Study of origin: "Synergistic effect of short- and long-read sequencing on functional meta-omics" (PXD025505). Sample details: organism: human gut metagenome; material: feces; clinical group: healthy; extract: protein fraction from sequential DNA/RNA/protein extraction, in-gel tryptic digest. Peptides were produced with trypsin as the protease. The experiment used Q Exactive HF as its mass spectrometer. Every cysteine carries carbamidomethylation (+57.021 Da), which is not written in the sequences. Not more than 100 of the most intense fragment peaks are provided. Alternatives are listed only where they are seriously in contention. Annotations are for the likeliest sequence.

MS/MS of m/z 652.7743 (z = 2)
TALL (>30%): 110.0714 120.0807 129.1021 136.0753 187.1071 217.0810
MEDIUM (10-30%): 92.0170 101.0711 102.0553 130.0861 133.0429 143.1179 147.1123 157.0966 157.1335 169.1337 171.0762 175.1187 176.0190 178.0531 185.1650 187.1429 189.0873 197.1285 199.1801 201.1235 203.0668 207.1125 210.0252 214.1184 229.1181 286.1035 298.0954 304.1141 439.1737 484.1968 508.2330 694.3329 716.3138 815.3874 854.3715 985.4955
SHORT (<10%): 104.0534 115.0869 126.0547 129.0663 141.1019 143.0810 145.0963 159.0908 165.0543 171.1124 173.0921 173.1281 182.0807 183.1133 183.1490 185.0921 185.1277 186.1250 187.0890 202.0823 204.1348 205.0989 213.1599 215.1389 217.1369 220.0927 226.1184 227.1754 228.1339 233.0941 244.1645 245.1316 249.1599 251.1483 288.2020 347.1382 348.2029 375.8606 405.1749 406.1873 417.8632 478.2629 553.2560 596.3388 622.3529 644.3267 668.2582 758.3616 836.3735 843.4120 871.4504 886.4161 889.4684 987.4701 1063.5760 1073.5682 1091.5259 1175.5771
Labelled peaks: 187.1071 (y2) | 347.1382 (y3) | 484.1968 (y4) | 694.3329 (y6) | 854.3715 (y7) | 217.0810 (b2) | 304.1141 (b3) | 286.1035 (b3-18) | 189.0873 (a2) | 348.2029 (internal PLH) | 508.2330 (internal CPLH) | 110.0714 (imm H) | 120.0807 (imm F) | 133.0429 (imm C(cam))
Candidate sequences:
1) TDSFCPLHCPA (0.99)
Modified residues: only the fixed ones
Molecular formula: C55H81N15O18S2
Precursor mass error: +1.2 ppm
Explained intensity: 27%
Bond coverage: 7 of 10
Observed mass: 1303.534 Da
Specificity: one end was not made by the enzyme